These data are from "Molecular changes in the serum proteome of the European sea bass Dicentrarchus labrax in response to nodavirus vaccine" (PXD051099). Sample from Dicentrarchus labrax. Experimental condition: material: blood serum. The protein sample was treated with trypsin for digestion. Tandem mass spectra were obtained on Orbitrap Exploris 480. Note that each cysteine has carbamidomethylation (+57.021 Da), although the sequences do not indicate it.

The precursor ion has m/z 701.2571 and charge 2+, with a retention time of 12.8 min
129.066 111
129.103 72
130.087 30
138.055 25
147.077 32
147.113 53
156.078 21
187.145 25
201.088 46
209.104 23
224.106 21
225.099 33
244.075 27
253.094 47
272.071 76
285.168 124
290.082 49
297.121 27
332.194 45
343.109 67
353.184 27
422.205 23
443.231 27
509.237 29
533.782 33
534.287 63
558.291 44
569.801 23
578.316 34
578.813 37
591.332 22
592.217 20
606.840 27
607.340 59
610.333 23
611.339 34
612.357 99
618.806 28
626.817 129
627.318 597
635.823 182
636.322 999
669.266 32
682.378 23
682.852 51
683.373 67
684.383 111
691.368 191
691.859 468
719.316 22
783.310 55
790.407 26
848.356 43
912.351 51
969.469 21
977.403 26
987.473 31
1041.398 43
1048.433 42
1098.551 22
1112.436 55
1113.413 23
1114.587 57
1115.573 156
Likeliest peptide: ECAEENCSM(+15.99)QK 0.90
Mods: oxidation on M9
Chemical formula: C51H84N16O24S3
Precursor mass error: -0.7 ppm
Explained intensity: 15%
Species: Dicentrarchus labrax
Residues the ladder does not order: E1-C2, M9-Q10
Peak assignments:
- y1, 147.11
- y3, 422.21
- y4, 509.24
- y5, 669.27
- y6, 783.31
- y7, 912.35
- y8, 1041.40
- y9, 1112.44
- b2, 290.08
- y1-H2O, 129.10
- y1-NH3, 130.09
- y6-CH4SO, 719.32
- y7-CH4SO, 848.36
- y8-CH4SO, 977.40
- y9-CH4SO, 1048.43
- b2-H2O, 272.07
- b3-H2O, 343.11